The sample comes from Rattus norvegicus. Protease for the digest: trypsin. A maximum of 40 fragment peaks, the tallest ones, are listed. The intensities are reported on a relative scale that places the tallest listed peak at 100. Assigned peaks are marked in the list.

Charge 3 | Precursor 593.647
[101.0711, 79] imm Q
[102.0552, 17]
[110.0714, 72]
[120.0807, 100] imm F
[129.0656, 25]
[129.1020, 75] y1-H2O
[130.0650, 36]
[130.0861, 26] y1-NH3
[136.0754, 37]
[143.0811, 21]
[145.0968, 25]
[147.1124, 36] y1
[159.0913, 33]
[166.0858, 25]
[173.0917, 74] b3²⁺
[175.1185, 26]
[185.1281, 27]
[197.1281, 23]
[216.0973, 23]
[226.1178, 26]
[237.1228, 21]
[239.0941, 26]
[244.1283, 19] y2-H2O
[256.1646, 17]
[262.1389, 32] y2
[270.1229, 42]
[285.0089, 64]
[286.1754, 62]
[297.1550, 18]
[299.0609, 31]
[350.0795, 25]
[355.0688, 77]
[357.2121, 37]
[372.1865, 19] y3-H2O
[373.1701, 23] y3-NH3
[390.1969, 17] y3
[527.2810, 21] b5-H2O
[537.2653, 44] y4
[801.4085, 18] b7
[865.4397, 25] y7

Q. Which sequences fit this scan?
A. KTDVTQQLNTLFQDK 99%